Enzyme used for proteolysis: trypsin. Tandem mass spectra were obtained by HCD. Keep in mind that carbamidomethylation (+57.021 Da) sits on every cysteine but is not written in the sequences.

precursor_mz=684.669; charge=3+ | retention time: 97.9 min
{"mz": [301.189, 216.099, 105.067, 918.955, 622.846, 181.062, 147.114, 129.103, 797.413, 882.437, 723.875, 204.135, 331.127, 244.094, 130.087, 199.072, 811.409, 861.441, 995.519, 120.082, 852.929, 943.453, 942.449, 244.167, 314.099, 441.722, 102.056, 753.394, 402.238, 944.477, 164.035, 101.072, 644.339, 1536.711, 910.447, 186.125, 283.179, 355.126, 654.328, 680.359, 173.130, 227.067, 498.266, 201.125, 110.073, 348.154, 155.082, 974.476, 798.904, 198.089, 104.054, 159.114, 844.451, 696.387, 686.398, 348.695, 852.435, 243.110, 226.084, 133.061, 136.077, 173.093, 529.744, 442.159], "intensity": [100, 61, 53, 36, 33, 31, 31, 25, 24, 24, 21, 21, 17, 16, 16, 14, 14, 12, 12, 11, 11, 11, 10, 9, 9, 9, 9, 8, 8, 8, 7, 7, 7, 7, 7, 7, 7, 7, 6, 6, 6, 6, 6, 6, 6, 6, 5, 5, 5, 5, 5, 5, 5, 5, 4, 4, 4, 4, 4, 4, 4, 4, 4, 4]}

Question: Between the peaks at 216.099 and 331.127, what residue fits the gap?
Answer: The interval measures 115.028 and matches aspartate (D), residue mass 115.027.

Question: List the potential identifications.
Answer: SQDQFSDMRISINQTPGK
Conf.: 99%
Could also be: n/a

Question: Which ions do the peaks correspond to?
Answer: y3+ at 301.189, b2+ at 216.099, y16++ at 918.955, y11++ at 622.846, y1+ at 147.114, y1-H2O+ at 129.103, y14++ at 797.413, y13++ at 723.875, y2+ at 204.135, b3+ at 331.127, internal QD at 244.094, y1-NH3+ at 130.087, b2-NH3+ at 199.072, y15++ at 861.441, immonium F at 120.082, y15-NH3++ at 852.929, b3-NH3+ at 314.099, y4+ at 402.238, immonium Q at 101.072, y6+ at 644.339, y16-NH3++ at 910.447, y2-H2O+ at 186.125, y3-H2O+ at 283.179, y12++ at 680.359, internal IS-CO at 173.130, internal IS at 201.125, internal PG at 155.082, y17-NH3++ at 974.476, b2-H2O+ at 198.089, immonium M at 104.054, y8+ at 844.451, y15-H2O++ at 852.435, internal NQ at 243.110, b4-NH3+ at 442.159